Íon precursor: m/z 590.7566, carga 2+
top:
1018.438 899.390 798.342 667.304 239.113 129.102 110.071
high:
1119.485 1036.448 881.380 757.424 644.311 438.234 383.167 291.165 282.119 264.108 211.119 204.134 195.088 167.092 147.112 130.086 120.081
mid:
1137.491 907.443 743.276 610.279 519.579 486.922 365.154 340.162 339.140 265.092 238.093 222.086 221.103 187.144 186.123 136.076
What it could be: {"[Carbamyl]-THTMGGDFSGK": 0.90}
Monoisotopic mass: 1179.4979 Da | Bonds covered: 9 of 10 | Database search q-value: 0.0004 | Protein match: Kinesin-like protein KIF2A (KIF2A, O00139) | Taxon: Homo sapiens
Peak labels: imm(H) at 110.071, y9 at 899.390, HT internal at 239.113, y1-H2O at 129.102, y8 at 798.342, y10-H2O at 1018.438, y7 at 667.304, y2 at 204.134, y4 at 438.234, y3 at 291.165, y1 at 147.112, imm(F) at 120.081, y10 at 1036.448, b2 at 282.119, b3 at 383.167, y1-NH3 at 130.086, b2-H2O at 264.108, y9-H2O at 881.380, HT-CO internal at 211.119, b3-H2O at 365.154, y2-H2O at 186.123, b7 at 743.276, HT-H2O internal at 221.103, y6 at 610.279

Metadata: The sample was taken from Homo sapiens. Recorded for this sample: strain: peripheral blood mononuclear cells; material: whole cell lysate; extract: affinity pull-down on immobilised UNC0965 (biotinylated UNC0638). Digestion enzyme: trypsin. Note that the instrument was Q Exactive. The peak lists were processed by MaxQuant, which moves fragments of known charge to their 1+ m/z.